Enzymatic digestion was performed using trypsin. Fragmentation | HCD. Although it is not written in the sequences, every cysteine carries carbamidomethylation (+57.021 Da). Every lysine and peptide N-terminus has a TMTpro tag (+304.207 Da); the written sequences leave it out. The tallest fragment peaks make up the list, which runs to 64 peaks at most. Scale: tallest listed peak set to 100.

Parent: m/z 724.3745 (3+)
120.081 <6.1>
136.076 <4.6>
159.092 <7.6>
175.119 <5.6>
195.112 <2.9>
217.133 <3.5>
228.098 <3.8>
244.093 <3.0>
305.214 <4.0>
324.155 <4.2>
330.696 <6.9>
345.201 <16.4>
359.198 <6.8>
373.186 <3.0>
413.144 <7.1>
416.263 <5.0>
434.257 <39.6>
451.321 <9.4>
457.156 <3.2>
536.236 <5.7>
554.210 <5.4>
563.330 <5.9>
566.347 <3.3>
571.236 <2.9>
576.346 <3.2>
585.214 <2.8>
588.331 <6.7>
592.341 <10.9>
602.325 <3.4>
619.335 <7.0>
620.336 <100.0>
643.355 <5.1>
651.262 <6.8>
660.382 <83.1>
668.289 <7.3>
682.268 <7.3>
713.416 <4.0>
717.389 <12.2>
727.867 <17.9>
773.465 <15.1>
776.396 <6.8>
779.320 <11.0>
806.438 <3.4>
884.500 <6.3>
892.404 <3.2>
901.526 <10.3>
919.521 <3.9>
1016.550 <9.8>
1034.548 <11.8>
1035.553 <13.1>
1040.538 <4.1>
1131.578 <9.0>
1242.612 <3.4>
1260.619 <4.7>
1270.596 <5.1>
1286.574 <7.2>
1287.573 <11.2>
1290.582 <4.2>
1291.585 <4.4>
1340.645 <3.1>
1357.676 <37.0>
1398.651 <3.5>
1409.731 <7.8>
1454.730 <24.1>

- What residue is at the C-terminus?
  The residue is arginine (R).

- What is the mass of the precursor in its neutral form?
  Subtract 1.00728 from the m/z and multiply the result by 3: 2170.102 Da.

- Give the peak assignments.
  - y(1) +R, 175.119
- y(4) +GAL, 416.263
- y(5) +F, 563.330
- y(6) +P, 660.382
- y(6)++, 330.696
- y(7) +L, 773.465
- y(8) +Q, 901.526
- y(9) +D, 1016.550
- y(10) +D, 1131.578
- y(11) +E, 1260.619
- y(12) +P, 1357.676
- y(13) +P, 1454.730
- y(13)++, 727.867
- y(14)++ +P, 776.396
- b(1) +E, 434.257
- b(2) +W, 620.336
- b(3) +P, 717.389
- b(6) +PPE, 1040.538
- b(8) +DD, 1270.596
- b(9) +Q, 1398.651
- y(6)-NH3, 643.355
- y(8)-NH3, 884.500
- y(11)-H2O, 1242.612
- y(12)-NH3, 1340.645
- b(2)-H2O, 602.325
- a(2), 592.341
- internal PP, 195.112
- internal DQ, 244.093
- internal PPE, 324.155
- internal PFGA, 373.186
- internal PEDD, 457.156
- internal PPPED, 536.236
- internal PPEDD, 554.210
- internal PEDDQ, 585.214
- internal PPPEDD, 651.262
- internal PPEDDQ, 682.268
- imm F, 120.081
- imm W, 159.092
- tag ion, 305.214

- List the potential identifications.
  EWPPPEDDQLPFGALR 99%